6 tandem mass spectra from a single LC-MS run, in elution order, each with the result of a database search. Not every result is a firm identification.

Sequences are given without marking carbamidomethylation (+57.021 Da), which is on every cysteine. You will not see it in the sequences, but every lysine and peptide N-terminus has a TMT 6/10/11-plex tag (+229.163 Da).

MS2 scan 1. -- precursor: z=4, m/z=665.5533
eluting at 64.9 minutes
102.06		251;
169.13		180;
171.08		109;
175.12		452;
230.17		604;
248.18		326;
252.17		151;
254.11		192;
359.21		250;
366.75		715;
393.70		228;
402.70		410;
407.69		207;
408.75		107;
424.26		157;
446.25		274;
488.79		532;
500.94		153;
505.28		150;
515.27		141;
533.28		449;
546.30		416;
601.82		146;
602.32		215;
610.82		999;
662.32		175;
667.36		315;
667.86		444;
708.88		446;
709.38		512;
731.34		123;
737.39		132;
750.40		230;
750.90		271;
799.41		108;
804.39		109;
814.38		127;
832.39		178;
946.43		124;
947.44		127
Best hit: ESSES[Phospho]TNTT[Phospho]IEDEDTKVR (tentative, 50%) or ESSEST[Phospho]NTT[Phospho]IEDEDTKVR (doubtful, 20%) or ESSESTNT[Phospho]T[Phospho]IEDEDTKVR (doubtful, 15%) or ESSES[Phospho]TNT[Phospho]TIEDEDTKVR (doubtful, 5%)
From protein: Calcium/calmodulin-dependent protein kinase type II subunit alpha (Camk2a, P11798)
Interpreted peaks (first sequence):
102.06		251 = imm. E;
169.13		180 = n/a;
171.08		109 = n/a;
175.12		452 = y1;
230.17		604 = cleaved tag;
248.18		326 = n/a;
252.17		151 = n/a;
254.11		192 = n/a;
359.21		250 = b1;
366.75		715 = y4++;
393.70		228 = n/a;
402.70		410 = n/a;
407.69		207 = n/a;
408.75		107 = n/a;
424.26		157 = y5++;
446.25		274 = b2;
488.79		532 = y6++;
500.94		153 = n/a;
505.28		150 = a3;
515.27		141 = b3-H2O;
533.28		449 = b3;
546.30		416 = y7++;
601.82		146 = y8-H2O++;
602.32		215 = y8-H2O++ isotope;
610.82		999 = y8++;
662.32		175 = b4;
667.36		315 = y9++;
667.86		444 = y9++ isotope;
708.88		446 = y10-H3PO4++;
709.38		512 = y10-H3PO4++ isotope;
731.34		123 = b5-H3PO4;
737.39		132 = n/a;
750.40		230 = n/a;
750.90		271 = n/a;
799.41		108 = n/a;
804.39		109 = n/a;
814.38		127 = n/a;
832.39		178 = b6-H3PO4;
946.43		124 = b7-H3PO4;
947.44		127 = b7-H3PO4 isotope

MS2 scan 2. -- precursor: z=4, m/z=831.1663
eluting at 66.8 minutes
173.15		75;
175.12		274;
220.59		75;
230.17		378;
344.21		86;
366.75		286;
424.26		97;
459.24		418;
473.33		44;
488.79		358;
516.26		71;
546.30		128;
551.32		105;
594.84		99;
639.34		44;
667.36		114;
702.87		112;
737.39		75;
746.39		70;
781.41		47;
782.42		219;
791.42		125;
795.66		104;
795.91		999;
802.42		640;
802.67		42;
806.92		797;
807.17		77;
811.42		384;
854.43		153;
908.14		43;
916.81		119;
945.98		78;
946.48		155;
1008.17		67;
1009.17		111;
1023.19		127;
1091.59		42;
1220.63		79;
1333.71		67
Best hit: NDGVKESSESTNTT[Phospho]IEDEDTKVR (doubtful, 30%) or NDGVKESSESTNT[Phospho]TIEDEDTKVR (doubtful, 25%) or NDGVKESSEST[Phospho]NTTIEDEDTKVR (doubtful, 20%) or NDGVKESSES[Phospho]TNTTIEDEDTKVR (doubtful, 15%)
From protein: Calcium/calmodulin-dependent protein kinase type II subunit alpha (Camk2a, P11798)
Interpreted peaks (first sequence):
173.15		75 = n/a;
175.12		274 = y1;
220.59		75 = n/a;
230.17		378 = cleaved tag;
344.21		86 = b1;
366.75		286 = y4++;
424.26		97 = y5++;
459.24		418 = b2;
473.33		44 = n/a;
488.79		358 = y6++;
516.26		71 = b3;
546.30		128 = y7++;
551.32		105 = b6++;
594.84		99 = b7++;
639.34		44 = n/a;
667.36		114 = y9++;
702.87		112 = b9++;
737.39		75 = b10-H2O++;
746.39		70 = b10++;
781.41		47 = n/a;
782.42		219 = n/a;
791.42		125 = n/a;
795.66		104 = n/a;
795.91		999 = n/a;
802.42		640 = n/a;
802.67		42 = n/a;
806.92		797 = n/a;
807.17		77 = n/a;
811.42		384 = n/a;
854.43		153 = n/a;
908.14		43 = n/a;
916.81		119 = n/a;
945.98		78 = b14-H3PO4++;
946.48		155 = b14-H3PO4++ isotope;
1008.17		67 = n/a;
1009.17		111 = n/a;
1023.19		127 = n/a;
1091.59		42 = y7;
1220.63		79 = y8;
1333.71		67 = y9

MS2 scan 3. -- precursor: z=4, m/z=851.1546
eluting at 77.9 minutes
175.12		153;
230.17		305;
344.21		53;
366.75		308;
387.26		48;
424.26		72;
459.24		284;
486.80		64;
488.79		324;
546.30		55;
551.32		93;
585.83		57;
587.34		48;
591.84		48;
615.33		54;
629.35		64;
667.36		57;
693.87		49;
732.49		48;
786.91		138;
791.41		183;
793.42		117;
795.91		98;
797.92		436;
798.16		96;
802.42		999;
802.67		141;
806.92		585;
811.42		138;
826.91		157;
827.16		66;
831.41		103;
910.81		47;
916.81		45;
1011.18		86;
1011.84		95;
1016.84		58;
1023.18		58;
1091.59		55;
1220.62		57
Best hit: NDGVKES[Phospho]SES[Phospho]TNTTIEDEDTKVR (doubtful, 20%) or NDGVKES[Phospho]SESTNT[Phospho]TIEDEDTKVR (doubtful, 20%) or NDGVKES[Phospho]SESTNTT[Phospho]IEDEDTKVR (doubtful, 20%) or NDGVKES[Phospho]SEST[Phospho]NTTIEDEDTKVR (doubtful, 15%)
Interpreted peaks (first sequence):
175.12		153 = y1;
230.17		305 = cleaved tag;
344.21		53 = b1;
366.75		308 = y4++;
387.26		48 = n/a;
424.26		72 = y5++;
459.24		284 = b2;
486.80		64 = b5++;
488.79		324 = y6++;
546.30		55 = y7++;
551.32		93 = b6++;
585.83		57 = b7-H3PO4++;
587.34		48 = a4;
591.84		48 = n/a;
615.33		54 = b4;
629.35		64 = b8-H3PO4++;
667.36		57 = y9++;
693.87		49 = b9-H3PO4++;
732.49		48 = y4;
786.91		138 = n/a;
791.41		183 = n/a;
793.42		117 = n/a;
795.91		98 = n/a;
797.92		436 = n/a;
798.16		96 = n/a;
802.42		999 = n/a;
802.67		141 = n/a;
806.92		585 = n/a;
811.42		138 = n/a;
826.91		157 = n/a;
827.16		66 = n/a;
831.41		103 = n/a;
910.81		47 = n/a;
916.81		45 = n/a;
1011.18		86 = n/a;
1011.84		95 = n/a;
1016.84		58 = n/a;
1023.18		58 = n/a;
1091.59		55 = y7;
1220.62		57 = y8

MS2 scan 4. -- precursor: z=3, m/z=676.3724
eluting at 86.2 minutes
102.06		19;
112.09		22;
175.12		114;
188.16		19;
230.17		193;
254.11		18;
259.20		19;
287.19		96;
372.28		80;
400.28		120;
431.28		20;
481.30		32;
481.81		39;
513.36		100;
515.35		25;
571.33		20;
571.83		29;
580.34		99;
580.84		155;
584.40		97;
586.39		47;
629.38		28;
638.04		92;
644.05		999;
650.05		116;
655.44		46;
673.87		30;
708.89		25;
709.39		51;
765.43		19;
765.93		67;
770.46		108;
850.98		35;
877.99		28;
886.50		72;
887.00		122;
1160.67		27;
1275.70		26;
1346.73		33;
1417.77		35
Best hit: GILAADES[Phospho]TGSIAKR (fairly confident, 85%) or GILAADESTGS[Phospho]IAKR (doubtful, 10%)
Elemental formula: C78[13C]8H150N21[15N]2O30P; Residues whose order the peaks leave open: E7-S8, T9-K14
Interpreted peaks (first sequence):
102.06		19 = imm. E;
112.09		22 = imm. R-NH3;
175.12		114 = y1;
188.16		19 = n/a;
230.17		193 = cleaved tag;
254.11		18 = n/a;
259.20		19 = a1;
287.19		96 = b1;
372.28		80 = a2;
400.28		120 = b2;
431.28		20 = n/a;
481.30		32 = y7++;
481.81		39 = y7++ isotope;
513.36		100 = b3;
515.35		25 = y2-NH3;
571.33		20 = n/a;
571.83		29 = n/a;
580.34		99 = y9-H3PO4++;
580.84		155 = n/a;
584.40		97 = b4;
586.39		47 = y3-NH3;
629.38		28 = n/a;
638.04		92 = n/a;
644.05		999 = n/a;
650.05		116 = n/a;
655.44		46 = b5;
673.87		30 = n/a;
708.89		25 = y12-H3PO4++;
709.39		51 = n/a;
765.43		19 = y13-H3PO4++;
765.93		67 = n/a;
770.46		108 = b6;
850.98		35 = n/a;
877.99		28 = n/a;
886.50		72 = n/a;
887.00		122 = n/a;
1160.67		27 = n/a;
1275.70		26 = n/a;
1346.73		33 = n/a;
1417.77		35 = n/a

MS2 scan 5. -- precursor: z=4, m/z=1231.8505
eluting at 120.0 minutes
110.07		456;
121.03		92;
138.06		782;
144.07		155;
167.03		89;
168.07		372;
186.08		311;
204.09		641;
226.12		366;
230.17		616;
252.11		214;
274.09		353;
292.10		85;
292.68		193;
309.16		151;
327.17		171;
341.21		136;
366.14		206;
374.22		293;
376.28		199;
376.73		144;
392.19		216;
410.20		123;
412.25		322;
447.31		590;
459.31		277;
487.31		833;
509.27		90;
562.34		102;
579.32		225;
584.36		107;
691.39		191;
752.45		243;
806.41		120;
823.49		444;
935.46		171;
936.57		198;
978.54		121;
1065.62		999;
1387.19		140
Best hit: GSLPPAALEPQTTVIHNPVDGIKES[Phospho]SDS[Phospho]TNTTIEDEDAK (doubtful, 5%) or GSLPPAALEPQTTVIHNPVDGIKESS[Phospho]DS[Phospho]TNTTIEDEDAK (doubtful, 5%) or GSLPPAALEPQTTVIHNPVDGIKES[Phospho]S[Phospho]DSTNTTIEDEDAK (doubtful, 5%) or GSLPPAALEPQTTVIHNPVDGIKES[Phospho]SDSTNTT[Phospho]IEDEDAK (doubtful, 5%)
Interpreted peaks (first sequence):
110.07		456 = imm. H;
121.03		92 = n/a;
138.06		782 = n/a;
144.07		155 = n/a;
167.03		89 = n/a;
168.07		372 = n/a;
186.08		311 = n/a;
204.09		641 = n/a;
226.12		366 = PQ internal;
230.17		616 = cleaved tag;
252.11		214 = HN internal;
274.09		353 = n/a;
292.10		85 = n/a;
292.68		193 = n/a;
309.16		151 = PQT-H2O internal;
327.17		171 = PQT internal;
341.21		136 = n/a;
366.14		206 = n/a;
374.22		293 = b2;
376.28		199 = y1;
376.73		144 = n/a;
392.19		216 = n/a;
410.20		123 = n/a;
412.25		322 = n/a;
447.31		590 = y2;
459.31		277 = a3;
487.31		833 = b3;
509.27		90 = n/a;
562.34		102 = y3;
579.32		225 = PPAALE internal;
584.36		107 = b4;
691.39		191 = y4;
752.45		243 = b6;
806.41		120 = y5;
823.49		444 = b7;
935.46		171 = y6;
936.57		198 = b8;
978.54		121 = b17++;
1065.62		999 = b9;
1387.19		140 = n/a

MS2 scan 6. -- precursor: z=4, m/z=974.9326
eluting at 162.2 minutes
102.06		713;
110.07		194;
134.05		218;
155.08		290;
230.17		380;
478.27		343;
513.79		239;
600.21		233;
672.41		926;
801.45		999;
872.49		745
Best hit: LTVEEAT[Phospho]ASVSEGGGLQGISM[Oxidation]KDSDEEDEEDD (doubtful, 35%) or LTVEEATAS[Phospho]VSEGGGLQGISM[Oxidation]KDSDEEDEEDD (doubtful, 10%) or LTVEEATASVSEGGGLQGIS[Phospho]M[Oxidation]KDSDEEDEEDD (doubtful, 5%) or LTVEEATASVSEGGGLQGISM[Oxidation]KDS[Phospho]DEEDEEDD (doubtful, 5%)
Interpreted peaks (first sequence):
102.06		713 = imm. E;
110.07		194 = n/a;
134.05		218 = y1;
155.08		290 = n/a;
230.17		380 = cleaved tag;
478.27		343 = n/a;
513.79		239 = n/a;
600.21		233 = n/a;
672.41		926 = b4;
801.45		999 = b5;
872.49		745 = b6

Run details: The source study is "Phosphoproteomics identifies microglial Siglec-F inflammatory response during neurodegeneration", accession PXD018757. Organism(s): Mus musculus. Phosphoproteomics of mouse models of neurodegeneration (CK-p25, 5XFAD, Tau P301S) in hippocampus and cortex, compared with wild-type or control mice. TMT-multiplexed peptides were enriched for phosphotyrosine, MAPK/CDK substrate motifs or global phosphopeptides. Conditions of this sample: method: TMT labelled, phosphopeptide enrichment, LC-MS/MS. Protease used: trypsin. MS/MS fragmentation: HCD.